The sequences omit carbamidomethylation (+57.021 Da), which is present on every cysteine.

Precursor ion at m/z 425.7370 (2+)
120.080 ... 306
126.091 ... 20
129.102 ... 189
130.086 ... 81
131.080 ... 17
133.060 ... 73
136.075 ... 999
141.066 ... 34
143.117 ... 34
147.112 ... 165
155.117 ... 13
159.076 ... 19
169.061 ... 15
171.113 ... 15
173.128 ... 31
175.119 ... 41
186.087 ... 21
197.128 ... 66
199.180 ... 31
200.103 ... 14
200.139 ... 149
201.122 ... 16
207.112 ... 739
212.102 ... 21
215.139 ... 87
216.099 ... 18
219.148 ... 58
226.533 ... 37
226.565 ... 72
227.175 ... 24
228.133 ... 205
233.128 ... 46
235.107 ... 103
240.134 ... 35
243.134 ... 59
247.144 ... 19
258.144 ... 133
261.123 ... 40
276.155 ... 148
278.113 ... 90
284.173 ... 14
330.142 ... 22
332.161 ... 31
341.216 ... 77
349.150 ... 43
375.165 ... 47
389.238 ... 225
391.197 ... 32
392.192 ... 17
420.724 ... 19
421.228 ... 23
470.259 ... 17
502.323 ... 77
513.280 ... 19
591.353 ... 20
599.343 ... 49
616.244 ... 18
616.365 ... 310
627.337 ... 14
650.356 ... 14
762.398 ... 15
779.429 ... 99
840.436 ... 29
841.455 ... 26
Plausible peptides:
1. AYNILEK, 0.99
Mass error: -0.2 ppm
Share of listed intensity explained: 75%
Backbone bonds with an ion: 6 of 6
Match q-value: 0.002
Source protein: 4Fe-4S dicluster domain-containing protein (CBS1_01715, A0ABX5QUE9)
Position in protein: 495-501
Organism: Fervidobacterium changbaicum
Neutral mass: 849.459 Da
Peaks accounted for:
m/z 129.102: y1-H2O
m/z 130.086: y1-NH3
m/z 136.075: immonium Y
m/z 147.112: y1
m/z 199.180: int. IL-CO
m/z 200.139: int. NI-CO
m/z 207.112: a2
m/z 215.139: int. LE-CO
m/z 227.175: int. IL
m/z 228.133: int. NI
m/z 235.107: b2
m/z 243.134: int. LE
m/z 258.144: y2-H2O
m/z 276.155: y2
m/z 278.113: int. YN
m/z 341.216: int. NIL
m/z 349.150: b3
m/z 389.238: y3
m/z 391.197: int. YNI
m/z 470.259: int. NILE
m/z 502.323: y4
m/z 599.343: y5-NH3
m/z 616.365: y5
m/z 762.398: y6-NH3
m/z 779.429: y6

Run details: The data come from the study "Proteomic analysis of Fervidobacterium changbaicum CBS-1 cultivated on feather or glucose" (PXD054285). Species sampled: Fervidobacterium changbaicum. Sample details: strain: CBS-1; genome: CP026721. The proteins underwent trypsin digestion. The data come from Orbitrap Exploris 480.